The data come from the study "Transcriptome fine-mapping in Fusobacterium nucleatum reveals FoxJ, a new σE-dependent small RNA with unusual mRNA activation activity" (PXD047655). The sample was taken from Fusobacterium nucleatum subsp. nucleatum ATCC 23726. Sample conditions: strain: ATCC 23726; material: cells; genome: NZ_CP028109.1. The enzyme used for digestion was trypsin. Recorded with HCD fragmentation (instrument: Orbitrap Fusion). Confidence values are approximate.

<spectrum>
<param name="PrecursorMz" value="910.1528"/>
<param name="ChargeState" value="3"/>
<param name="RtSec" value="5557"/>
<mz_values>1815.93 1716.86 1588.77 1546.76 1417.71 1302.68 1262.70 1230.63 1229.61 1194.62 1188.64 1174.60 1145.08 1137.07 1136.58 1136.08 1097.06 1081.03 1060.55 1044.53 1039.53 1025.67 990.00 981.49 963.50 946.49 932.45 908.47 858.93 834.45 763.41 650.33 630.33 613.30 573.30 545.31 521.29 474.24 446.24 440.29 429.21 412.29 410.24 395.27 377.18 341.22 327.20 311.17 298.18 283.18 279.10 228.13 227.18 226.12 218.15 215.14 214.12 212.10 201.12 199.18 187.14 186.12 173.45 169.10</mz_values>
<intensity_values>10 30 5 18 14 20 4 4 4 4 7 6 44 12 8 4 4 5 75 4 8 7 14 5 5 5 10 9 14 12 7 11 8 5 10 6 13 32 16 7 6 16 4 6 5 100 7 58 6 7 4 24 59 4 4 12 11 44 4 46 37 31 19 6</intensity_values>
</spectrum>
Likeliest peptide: ILNVPNVYVGIEDNKPEAIESMRK - 99%
PTMs: none
Molecular formula: C120H198N32O38S
Intensity explained: 80%
Bonds covered: 17 of 23
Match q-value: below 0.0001
Protein match: Ion-translocating oxidoreductase complex subunit C (rnfC, D5RF80)
Residues whose order the peaks leave open: P5-N6, G10-I11, S21-K24
Peaks accounted for:
* 186.12 = internal-NV-CO
* 199.18 = a2+
* 212.10 = internal-PN
* 214.12 = internal-NV
* 227.18 = b2+
* 228.13 = internal-LN
* 311.17 = internal-NVP
* 327.20 = internal-LNV
* 341.22 = b3+
* 377.18 = internal-NVY
* 410.24 = internal-VPNV
* 412.29 = a4+
* 440.29 = b4+
* 474.24 = internal-PNVY
* 521.29 = y4+
* 573.30 = internal-PNVYV
* 630.33 = internal-PNVYVG
* 650.33 = y5+
* 763.41 = y6+
* 834.45 = y7+
* 858.93 = y15++
* 908.47 = y16++
* 963.50 = y8+
* 981.49 = y17-NH3++
* 990.00 = y17++
* 1039.53 = y18++
* 1060.55 = y9+
* 1136.08 = y20-H2O++
* 1136.58 = y20-NH3++
* 1137.07 = y20-NH3++ 13C
* 1145.08 = y20++
* 1188.64 = y10+
* 1194.62 = y21++
* 1302.68 = y11+
* 1417.71 = y12+
* 1546.76 = y13+
* 1716.86 = y15+
* 1815.93 = y16+